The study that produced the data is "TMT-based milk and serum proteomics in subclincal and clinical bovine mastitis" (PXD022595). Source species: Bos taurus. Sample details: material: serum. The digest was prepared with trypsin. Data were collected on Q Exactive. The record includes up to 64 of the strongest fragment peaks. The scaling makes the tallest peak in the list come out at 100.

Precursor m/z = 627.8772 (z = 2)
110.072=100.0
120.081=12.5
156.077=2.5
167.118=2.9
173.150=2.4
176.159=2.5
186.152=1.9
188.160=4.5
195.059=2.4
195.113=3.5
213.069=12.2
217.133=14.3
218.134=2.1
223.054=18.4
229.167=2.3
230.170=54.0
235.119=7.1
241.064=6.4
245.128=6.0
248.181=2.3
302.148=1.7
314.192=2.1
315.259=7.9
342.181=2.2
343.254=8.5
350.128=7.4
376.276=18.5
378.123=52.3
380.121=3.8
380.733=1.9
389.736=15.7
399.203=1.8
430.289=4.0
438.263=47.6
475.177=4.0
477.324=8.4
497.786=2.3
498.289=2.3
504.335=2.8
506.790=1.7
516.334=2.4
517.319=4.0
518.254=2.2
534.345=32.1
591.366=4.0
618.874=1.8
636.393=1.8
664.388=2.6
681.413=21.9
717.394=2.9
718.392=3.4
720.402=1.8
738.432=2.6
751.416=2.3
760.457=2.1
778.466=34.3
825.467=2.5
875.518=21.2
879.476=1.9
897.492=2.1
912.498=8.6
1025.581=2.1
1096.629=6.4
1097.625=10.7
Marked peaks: imm F at 120.081, cleaved tag at 230.170, a1+ at 315.259, b1+ at 343.254, y1+ at 376.276, b2+ at 430.289, y2+ at 504.335, b3+ at 517.319, y3+ at 591.366, precursor-H2O++ at 618.874, a4+ at 636.393, b4+ at 664.388, y4+ at 738.432, b5+ at 751.416, y5+ at 825.467, b6+ at 879.476, y6+ at 912.498
Best candidate: (+229.16)-ISSFSQK(+229.16)
Reliability: fairly high, 90%
Next best: nothing close
Chemical formula: C51[13C]8H97N11[15N]2O16
Theoretical neutral mass: 1253.7385 Da
Precursor error: +1.0 ppm
Cleavages seen: 6 of 6
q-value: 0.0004
Order not shown by the fragments: none